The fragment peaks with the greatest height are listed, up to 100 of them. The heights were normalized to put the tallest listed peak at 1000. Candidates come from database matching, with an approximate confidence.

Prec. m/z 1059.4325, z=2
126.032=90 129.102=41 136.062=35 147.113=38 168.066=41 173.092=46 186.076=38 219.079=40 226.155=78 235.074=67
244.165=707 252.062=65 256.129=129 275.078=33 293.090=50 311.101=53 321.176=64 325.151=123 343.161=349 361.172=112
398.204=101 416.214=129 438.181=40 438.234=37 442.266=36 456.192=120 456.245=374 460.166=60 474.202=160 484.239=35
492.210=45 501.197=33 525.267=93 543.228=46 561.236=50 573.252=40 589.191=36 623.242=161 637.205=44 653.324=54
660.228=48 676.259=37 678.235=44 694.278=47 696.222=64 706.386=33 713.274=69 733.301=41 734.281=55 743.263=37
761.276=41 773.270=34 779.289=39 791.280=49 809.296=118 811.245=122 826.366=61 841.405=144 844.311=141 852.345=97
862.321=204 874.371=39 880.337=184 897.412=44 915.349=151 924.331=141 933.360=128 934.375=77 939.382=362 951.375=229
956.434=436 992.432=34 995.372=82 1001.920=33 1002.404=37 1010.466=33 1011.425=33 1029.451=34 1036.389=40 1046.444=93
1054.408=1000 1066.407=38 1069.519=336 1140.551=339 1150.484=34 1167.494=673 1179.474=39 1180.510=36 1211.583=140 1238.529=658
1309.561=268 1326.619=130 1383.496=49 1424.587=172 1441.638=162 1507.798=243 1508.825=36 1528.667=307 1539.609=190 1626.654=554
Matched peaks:
y1	147.113
y2	244.165
y4	456.245
y5	623.242
y7	852.345
y8	939.382
y9	1054.408
y10	1167.494
y11	1238.529
y12	1309.561
y13	1424.587
y14	1539.609
y15	1626.654
b2	173.092
b4	361.172
b5	492.210
b7	694.278
b8	809.296
b9	880.337
b10	951.375
b12	1179.474
y1-18	129.102
y2-18	226.155
y4-18	438.234
y5-98	525.267
y6-98	653.324
y6-18	733.301
y6-17	734.281
y8-98	841.405
y9-98	956.434
y9-18	1036.389
y10-98	1069.519
y11-98	1140.551
y12-98	1211.583
y13-98	1326.619
y14-98	1441.638
y15-98	1528.667
b3-18	256.129
b4-18	343.161
b5-18	474.202
b6-18	561.236
b7-18	676.259
b8-18	791.280
b9-18	862.321
b10-18	933.360
b11-18	1046.444
int(SM)	219.079
Possible peptides:
1) ATTSMSDDAAIDSTQS[Phospho]PDPK	99%
PTMs: phosphorylation on S16
Molecular formula: C81H133N22O40PS
Monoisotopic mass: 2116.8508 Da
Bond coverage: 15 of 19
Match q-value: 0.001

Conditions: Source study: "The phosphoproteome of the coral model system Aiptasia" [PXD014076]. The specimen is from Exaiptasia diaphana. Recorded for this sample: material: whole anemones; extract: TiO2 phosphopeptide enrichment after high pH fractionation. Digestion protease: trypsin. Charge deconvolution was applied to those fragments whose charge was readable.